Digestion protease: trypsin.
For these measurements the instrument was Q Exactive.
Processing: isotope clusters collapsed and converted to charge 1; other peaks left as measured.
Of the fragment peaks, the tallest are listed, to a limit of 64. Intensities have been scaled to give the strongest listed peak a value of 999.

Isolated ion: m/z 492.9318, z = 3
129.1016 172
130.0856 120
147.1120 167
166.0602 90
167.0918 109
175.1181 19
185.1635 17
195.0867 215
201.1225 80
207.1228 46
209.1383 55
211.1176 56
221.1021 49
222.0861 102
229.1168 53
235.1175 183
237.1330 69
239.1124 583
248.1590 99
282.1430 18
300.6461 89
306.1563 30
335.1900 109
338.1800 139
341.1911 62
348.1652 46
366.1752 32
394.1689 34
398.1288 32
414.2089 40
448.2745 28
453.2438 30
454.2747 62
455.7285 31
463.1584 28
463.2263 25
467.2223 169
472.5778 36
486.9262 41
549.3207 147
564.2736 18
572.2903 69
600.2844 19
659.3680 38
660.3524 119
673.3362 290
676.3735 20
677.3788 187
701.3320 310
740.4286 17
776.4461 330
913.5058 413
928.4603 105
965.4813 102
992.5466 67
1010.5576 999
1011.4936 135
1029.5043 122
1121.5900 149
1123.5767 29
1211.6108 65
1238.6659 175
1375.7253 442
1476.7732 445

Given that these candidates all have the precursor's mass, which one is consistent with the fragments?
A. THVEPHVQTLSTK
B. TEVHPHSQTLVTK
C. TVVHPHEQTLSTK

Select A (THVEPHVQTLSTK). The b and y ions that match come to 18 for A, 9 for B and 10 for C.

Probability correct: 0.99
Fragment ions: 129.10 (y1-H2O); 130.09 (y1-NH3); 147.11 (y1); 201.12 (int LS); 207.12 (int PH-CO); 209.14 (int HV-CO); 211.12 (a2); 221.10 (b2-H2O); 229.12 (int VE); 235.12 (int PH); 237.13 (int HV); 239.11 (b2); 248.16 (y2); 335.19 (y3); 338.18 (b3); 348.17 (int HVE-H2O); 366.18 (int HVE); 448.27 (y4); 455.73 (b8-H2O^2); 463.23 (int HVEP); 467.22 (b4); 486.93 (p-H2O^3); 549.32 (y5); 564.27 (b5); 659.37 (y6-H2O); 660.35 (y6-NH3); 673.34 (a6); 676.37 (int PHVQTL); 677.38 (y6); 701.33 (b6); 776.45 (y7); 913.51 (y8); 928.46 (b8); 992.55 (y9-H2O); 1010.56 (y9); 1011.49 (b9-H2O); 1029.50 (b9); 1121.59 (y10-H2O); 1211.61 (b11-H2O); 1238.67 (y11); 1375.73 (y12); 1476.77 (p)